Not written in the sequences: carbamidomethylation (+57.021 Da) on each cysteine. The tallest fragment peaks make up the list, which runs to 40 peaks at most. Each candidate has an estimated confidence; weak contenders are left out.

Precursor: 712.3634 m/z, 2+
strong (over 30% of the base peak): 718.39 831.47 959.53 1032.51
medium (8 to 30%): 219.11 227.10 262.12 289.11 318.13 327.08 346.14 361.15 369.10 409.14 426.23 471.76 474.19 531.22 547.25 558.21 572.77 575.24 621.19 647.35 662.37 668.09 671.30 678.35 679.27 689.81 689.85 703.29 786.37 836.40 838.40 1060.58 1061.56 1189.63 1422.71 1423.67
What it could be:
  FSETQIGFEIPR	probable
Modified residues: none; Formula: C65H98N16O20; Theoretical neutral mass: 1422.7143 Da; Precursor mass error: -1.5 ppm; Share of listed intensity explained: 38%; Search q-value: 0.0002; From protein: Dynein axonemal intermediate chain 7 (Dnai7, Q6TDU8); Measured neutral mass: 1422.712 Da
Peak identities: 718.39 -> y(6); 831.47 -> y(7); 959.53 -> y(8); 1060.58 -> y(9); 1189.63 -> y(10); 471.76 -> y(8)-NH3++; 346.14 -> b(3)-H2O; 575.24 -> b(5)-H2O; 318.13 -> int. SET

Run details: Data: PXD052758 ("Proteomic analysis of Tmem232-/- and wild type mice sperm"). The origin of the sample is Mus musculus. Sample conditions: material: sperm from caudal epididymis; time: 8 weeks old; multiplexed genotypes: Tmem232 knockout and wild type. Protease used: trypsin. Instrument = timsTOF Pro. Fragment m/z values are singly charged equivalents where a charge could be assigned, and as recorded otherwise.